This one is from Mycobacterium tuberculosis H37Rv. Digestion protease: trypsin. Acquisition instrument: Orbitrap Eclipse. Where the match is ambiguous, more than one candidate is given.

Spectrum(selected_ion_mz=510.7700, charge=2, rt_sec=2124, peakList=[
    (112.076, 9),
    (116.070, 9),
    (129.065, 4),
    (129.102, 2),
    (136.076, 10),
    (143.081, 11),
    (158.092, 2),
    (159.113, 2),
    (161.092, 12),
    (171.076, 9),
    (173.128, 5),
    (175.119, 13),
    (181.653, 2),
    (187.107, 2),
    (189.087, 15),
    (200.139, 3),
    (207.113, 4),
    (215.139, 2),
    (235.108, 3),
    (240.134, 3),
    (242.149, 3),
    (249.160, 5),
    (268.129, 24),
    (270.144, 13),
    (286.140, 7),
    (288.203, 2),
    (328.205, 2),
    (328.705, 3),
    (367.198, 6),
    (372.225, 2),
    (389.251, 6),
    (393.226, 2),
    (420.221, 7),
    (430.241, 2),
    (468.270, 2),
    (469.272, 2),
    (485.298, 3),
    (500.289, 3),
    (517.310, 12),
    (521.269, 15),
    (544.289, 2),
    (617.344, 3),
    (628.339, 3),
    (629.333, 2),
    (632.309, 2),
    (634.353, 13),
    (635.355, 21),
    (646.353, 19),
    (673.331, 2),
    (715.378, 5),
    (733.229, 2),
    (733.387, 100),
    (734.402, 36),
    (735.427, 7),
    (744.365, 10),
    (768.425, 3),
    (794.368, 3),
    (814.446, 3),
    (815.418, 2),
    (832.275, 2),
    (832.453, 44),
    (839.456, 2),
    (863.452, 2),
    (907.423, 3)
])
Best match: STVSEQTLR
How sure: 0.99
Competing matches: none
Elemental formula: C41H73N13O17
Precursor mass error: +0.7 ppm
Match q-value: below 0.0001
Source protein: Transferase (Rv1377c, P71805)
Organism: Mycobacterium tuberculosis
Measured neutral mass: 1019.525 Da
Order not fixed by the main ion series: S1-T2
Peak assignments:
733.39: y6
832.45: y7
646.35: y5
189.09: b2
270.14: b3-H2O
175.12: y1
517.31: y4
161.09: a2
171.08: b2-H2O
367.20: y6²⁺
389.25: y3
715.38: y6-H2O
814.45: y7-H2O
628.34: y5-H2O
187.11: int(VS)
288.20: y2
159.11: int(VS-CO)
215.14: int(TL)
158.09: y1-NH3
372.23: y3-NH3
Looks chimeric with: LYAENPSAR/2 at m/z 510.76, with y4 430.24, y6 673.33, y7 744.37, y8 907.42